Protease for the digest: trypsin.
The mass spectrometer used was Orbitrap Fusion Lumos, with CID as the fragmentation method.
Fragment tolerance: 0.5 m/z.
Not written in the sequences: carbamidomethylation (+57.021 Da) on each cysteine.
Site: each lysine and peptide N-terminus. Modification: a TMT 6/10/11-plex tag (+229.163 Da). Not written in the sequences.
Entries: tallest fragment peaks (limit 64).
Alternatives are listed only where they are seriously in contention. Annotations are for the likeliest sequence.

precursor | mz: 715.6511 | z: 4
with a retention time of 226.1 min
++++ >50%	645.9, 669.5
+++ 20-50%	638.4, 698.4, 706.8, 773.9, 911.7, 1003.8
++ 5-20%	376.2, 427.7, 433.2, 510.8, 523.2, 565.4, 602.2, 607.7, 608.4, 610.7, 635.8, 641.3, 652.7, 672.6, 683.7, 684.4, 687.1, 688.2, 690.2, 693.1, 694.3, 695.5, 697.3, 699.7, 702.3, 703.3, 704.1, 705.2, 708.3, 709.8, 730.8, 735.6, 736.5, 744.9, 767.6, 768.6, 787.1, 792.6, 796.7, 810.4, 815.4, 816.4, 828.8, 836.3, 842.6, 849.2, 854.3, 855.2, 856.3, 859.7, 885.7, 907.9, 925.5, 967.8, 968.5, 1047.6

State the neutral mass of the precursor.
Computed: 2858.575 Da. Method: (m/z − 1.00728) × 4.

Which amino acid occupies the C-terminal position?
Lysine, written K.

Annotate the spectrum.
y1	376.2
y2	523.2
y3	638.4
y4	767.6
y5	854.3
y5(2+)	427.7
y6	925.5
b7(2+)	635.8
b9(2+)	773.9
b11(2+)	911.7
b12(2+)	968.5
b13(2+)	1003.8
a2	672.6
y4 iso1	768.6

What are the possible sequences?
IKELTQVFEFQLASEDM[Oxidation]K (99%)

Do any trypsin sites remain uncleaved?
Uncut after K2; total 1.

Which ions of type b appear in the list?
b7, b9, b11, b12 and b13.

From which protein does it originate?
3-alpha-hydroxysteroid dehydrogenase (Akr1c9, P23457), residues 277 to 294.

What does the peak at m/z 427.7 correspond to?
The peak at m/z 427.7 is the ion y5(2+), which here means the last 5 residues (SEDMK), charge 2+.